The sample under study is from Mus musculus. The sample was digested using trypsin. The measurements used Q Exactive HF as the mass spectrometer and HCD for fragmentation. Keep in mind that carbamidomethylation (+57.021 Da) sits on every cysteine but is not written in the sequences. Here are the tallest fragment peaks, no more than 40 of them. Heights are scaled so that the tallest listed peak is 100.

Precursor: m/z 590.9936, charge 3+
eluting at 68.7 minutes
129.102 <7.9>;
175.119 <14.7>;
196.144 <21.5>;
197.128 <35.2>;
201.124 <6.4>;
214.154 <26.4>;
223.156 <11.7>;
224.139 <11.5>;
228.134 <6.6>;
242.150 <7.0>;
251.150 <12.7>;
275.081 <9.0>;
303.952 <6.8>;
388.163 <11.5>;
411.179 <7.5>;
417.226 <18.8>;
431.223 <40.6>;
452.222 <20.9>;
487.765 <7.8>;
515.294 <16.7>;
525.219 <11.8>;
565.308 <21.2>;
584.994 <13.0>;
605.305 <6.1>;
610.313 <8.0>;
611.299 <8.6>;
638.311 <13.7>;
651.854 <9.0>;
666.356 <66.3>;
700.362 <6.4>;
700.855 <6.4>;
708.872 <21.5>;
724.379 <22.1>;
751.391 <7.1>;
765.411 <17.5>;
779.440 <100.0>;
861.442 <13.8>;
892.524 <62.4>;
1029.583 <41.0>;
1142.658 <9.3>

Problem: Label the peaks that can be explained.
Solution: 175.119 -> y1, 452.222 -> y3, 565.308 -> y4, 666.356 -> y5, 779.440 -> y6, 892.524 -> y7, 1029.583 -> y8, 515.294 -> y8++, 1142.658 -> y9, 651.854 -> y10++, 708.872 -> y11++, 765.411 -> y12++, 242.150 -> b2, 700.362 -> y11-NH3++, 224.139 -> b2-H2O, 611.299 -> b5-H2O, 724.379 -> b6-H2O, 861.442 -> b7-H2O, 431.223 -> b7-H2O++, 487.765 -> b8-H2O++, 214.154 -> a2, 584.994 -> precursor-H2O+++, 223.156 -> internal LH-CO, 228.134 -> internal LN, 251.150 -> internal LH, 275.081 -> internal NC, 388.163 -> internal LNC, 411.179 -> internal CLH, 525.219 -> internal NCLH

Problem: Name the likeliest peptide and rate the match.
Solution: {"QLLNCLHIITLYNR": "confident"}

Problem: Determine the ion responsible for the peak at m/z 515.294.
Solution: The identity of the m/z 515.294 peak is y8++: the last 8 residues (HIITLYNR), charge 2+.